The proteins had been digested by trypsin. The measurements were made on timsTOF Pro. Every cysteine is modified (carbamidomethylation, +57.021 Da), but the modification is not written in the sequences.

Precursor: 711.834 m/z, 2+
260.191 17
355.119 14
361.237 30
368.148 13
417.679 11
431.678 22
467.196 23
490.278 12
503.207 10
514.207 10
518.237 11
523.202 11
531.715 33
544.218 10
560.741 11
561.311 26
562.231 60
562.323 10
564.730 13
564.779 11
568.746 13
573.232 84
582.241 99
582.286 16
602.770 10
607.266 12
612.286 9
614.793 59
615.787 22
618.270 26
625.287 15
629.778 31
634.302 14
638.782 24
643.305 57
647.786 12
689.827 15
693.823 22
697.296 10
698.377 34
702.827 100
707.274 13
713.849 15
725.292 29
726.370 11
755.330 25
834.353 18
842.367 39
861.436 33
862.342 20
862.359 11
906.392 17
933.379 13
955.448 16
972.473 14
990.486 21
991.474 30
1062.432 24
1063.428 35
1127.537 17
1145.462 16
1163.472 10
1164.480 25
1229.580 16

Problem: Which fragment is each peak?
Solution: y2+ +IK (260.191) | y3+ +T (361.237) | y4+ +E (490.278) | y5+ +A (561.311) | y6+ +H (698.377) | y7+ +Y (861.436) | y8+ +E (990.486) | y9+ +H (1127.537) | y10++ +T (614.793) | y11++ +G (643.305) | b5+ (562.231) | b6+ +Y (725.292) | b7+ +H (862.359) | b7++ (431.678) | b8+ +A (933.379) | b8++ (467.196) | b9+ +E (1062.432) | b9++ (531.715) | b10+ +T (1163.472) | b10++ (582.241) | b11++ +I (638.782) | y8-H2O+ (972.473) | y11-H2O++ (634.302) | b5-H2O+ (544.218) | b6-H2O+ (707.274) | b10-H2O+ (1145.462) | b10-H2O++ (573.232) | b11-H2O++ (629.778) | a6+ (697.296) | a7+ (834.353) | precursor-H2O++ (702.827)

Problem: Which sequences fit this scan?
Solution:
- HGTHEYHAETIK, 99%

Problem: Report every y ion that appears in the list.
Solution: y2, y3, y4, y5, y6, y7, y8, y9, y10 and y11.